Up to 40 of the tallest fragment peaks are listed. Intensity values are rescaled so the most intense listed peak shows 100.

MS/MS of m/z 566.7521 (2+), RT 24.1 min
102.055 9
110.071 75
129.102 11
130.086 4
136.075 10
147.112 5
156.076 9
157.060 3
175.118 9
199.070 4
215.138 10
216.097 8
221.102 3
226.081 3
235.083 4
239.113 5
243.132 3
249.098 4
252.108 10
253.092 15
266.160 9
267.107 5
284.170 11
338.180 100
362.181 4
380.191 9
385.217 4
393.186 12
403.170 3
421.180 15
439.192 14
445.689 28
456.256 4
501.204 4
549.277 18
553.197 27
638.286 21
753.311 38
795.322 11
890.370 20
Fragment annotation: [(175.118, "y1 +R"), (338.180, "y2 +Y"), (638.286, "y5 +NAD"), (753.311, "y6 +D"), (890.370, "y7 +H"), (445.689, "y7^2"), (243.132, "b2 +LE"), (380.191, "b3 +H"), (795.322, "b7"), (501.204, "y8-H2O^2"), (362.181, "b3-H2O"), (215.138, "a2"), (239.113, "internal EH-CO"), (249.098, "internal EH-H2O"), (253.092, "internal HD"), (267.107, "internal EH"), (102.055, "imm. E"), (110.071, "imm. H"), (136.075, "imm. Y")]
Candidate sequences:
#1 LEHDNADYR (0.99)
Modifications: none | Calculated mass: 1131.4945 Da | Matched intensity: 67% | Cleavages seen: 5 of 8 | Protein: MarR family transcriptional regulator (ERS013200_00824, A0A655XTW5)

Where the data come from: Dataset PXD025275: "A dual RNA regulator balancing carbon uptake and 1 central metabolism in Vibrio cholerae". Sample organism: Vibrio cholerae O1 biovar El Tor str. N16961. The proteins had been digested by trypsin. How were the spectra acquired? On Q Exactive Plus, using HCD.